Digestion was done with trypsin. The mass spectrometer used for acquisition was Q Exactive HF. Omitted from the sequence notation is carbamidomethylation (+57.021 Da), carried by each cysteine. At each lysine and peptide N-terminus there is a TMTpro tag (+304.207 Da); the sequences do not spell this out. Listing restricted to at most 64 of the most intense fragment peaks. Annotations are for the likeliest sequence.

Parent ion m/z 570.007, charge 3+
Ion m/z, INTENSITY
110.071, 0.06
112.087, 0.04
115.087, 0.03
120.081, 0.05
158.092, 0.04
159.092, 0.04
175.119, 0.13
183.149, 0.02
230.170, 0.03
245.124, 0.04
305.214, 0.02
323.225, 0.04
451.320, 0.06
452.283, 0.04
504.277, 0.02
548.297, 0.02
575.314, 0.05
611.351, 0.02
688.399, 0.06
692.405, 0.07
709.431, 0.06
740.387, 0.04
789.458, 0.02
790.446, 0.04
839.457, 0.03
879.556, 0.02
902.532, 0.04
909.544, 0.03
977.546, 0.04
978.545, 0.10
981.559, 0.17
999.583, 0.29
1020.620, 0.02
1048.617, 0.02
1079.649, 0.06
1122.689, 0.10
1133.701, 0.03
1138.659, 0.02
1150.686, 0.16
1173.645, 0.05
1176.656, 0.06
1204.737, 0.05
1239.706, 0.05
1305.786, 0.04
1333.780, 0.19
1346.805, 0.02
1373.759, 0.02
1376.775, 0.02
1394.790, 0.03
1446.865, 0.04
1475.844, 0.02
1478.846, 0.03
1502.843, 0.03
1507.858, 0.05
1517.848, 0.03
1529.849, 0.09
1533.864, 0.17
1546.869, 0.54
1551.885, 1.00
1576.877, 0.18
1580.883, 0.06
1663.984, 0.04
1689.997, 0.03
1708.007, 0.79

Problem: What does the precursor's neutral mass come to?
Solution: 1706.999 Da, from (m/z − 1.00728) × 3.

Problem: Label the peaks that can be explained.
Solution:
175.119 → y1
504.277 → y4
575.314 → y5
688.399 → y6
902.532 → y8
999.583 → y9
452.283 → b1
709.431 → b3
1020.620 → b6
1133.701 → b7
1204.737 → b8
1333.780 → b9
1446.865 → b10
158.092 → y1-NH3
245.124 → y2-NH3
1138.659 → y10-NH3
1239.706 → y11-NH3
692.405 → b3-NH3
1305.786 → a9
1708.007 → p
112.087 → immonium R-NH3
120.081 → immonium F
305.214 → cleaved tag

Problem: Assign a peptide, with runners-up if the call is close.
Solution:
- FTRPLTLAELSR (99%)

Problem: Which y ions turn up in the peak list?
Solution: y1, y4, y5, y6, y8 and y9.

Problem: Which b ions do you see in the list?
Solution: b1, b3, b6, b7, b8, b9 and b10.

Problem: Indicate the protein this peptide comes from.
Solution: Protein KTI12 homolog (Kti12, Q5I0L7), residues 305 to 316.